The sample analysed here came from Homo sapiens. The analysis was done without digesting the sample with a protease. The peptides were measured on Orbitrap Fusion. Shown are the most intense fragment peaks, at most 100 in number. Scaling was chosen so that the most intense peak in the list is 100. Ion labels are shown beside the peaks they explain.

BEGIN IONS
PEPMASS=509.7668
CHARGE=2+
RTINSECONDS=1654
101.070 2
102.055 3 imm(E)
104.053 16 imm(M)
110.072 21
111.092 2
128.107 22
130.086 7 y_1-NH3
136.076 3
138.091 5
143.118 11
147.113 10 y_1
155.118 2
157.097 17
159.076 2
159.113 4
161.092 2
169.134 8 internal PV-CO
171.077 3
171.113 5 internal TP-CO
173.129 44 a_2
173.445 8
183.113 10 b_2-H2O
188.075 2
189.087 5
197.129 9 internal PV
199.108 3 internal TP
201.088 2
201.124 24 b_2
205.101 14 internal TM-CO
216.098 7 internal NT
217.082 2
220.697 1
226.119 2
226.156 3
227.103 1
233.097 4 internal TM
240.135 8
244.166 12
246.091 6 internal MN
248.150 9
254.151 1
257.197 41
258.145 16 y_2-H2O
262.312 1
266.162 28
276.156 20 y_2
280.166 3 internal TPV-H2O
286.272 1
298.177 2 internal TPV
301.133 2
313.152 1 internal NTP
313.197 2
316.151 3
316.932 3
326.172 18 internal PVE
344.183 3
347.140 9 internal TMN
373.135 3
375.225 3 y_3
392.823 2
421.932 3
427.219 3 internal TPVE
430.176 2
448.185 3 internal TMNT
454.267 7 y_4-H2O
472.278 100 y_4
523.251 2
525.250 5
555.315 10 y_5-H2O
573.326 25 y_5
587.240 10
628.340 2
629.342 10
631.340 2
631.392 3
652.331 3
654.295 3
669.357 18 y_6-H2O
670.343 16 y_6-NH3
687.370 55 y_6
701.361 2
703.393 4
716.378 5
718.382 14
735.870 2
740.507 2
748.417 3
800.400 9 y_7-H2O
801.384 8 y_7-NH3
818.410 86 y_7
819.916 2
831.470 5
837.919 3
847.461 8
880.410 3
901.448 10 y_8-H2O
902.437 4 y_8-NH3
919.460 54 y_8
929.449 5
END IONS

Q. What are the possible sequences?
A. VTMNTPVEK, 99%

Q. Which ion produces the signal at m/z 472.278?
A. The peak at m/z 472.278 is the ion y_4, which here means the last 4 residues (PVEK), charge 1+.

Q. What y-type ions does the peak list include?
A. y1, y2, y3, y4, y5, y6, y7 and y8.

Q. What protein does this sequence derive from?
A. Leucine-rich PPR motif-containing protein, mitochondrial (LRPPRC, P42704), residues 381 to 389.

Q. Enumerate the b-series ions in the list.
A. b2.